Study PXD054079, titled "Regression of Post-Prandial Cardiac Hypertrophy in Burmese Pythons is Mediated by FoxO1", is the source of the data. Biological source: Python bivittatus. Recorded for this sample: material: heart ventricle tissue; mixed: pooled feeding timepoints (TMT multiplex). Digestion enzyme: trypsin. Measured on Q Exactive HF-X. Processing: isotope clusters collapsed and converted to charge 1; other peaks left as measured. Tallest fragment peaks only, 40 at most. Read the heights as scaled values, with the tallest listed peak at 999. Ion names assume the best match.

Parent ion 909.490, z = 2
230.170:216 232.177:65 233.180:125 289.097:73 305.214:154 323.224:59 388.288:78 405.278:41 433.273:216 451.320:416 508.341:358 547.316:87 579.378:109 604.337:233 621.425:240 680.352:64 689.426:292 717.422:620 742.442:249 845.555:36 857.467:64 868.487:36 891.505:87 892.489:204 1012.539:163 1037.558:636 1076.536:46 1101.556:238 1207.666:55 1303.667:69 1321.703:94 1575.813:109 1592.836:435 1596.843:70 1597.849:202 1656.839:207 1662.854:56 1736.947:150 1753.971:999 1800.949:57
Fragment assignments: tag ion (305.214) | a1 (405.278) | b1 (433.273) | y1 (451.320) | b2 (547.316) | y2 (579.378) | b3 (604.337) | a4 (689.426) | b4 (717.422) | y3 (742.442) | y4 (857.467) | b7-64 (1012.539) | y6-64 (1037.558) | b7 (1076.536) | y6 (1101.556) | y8-64 (1207.666) | b9-64 (1303.667) | y9-64 (1321.703)
Candidate: [TMTpro]-QNGLPM[Oxidation]DYQK[TMTpro]
Confidence: 99%
Cleavages seen: 8 of 9 | Protein's organism: Python bivittatus | Observed mass: 1816.965 Da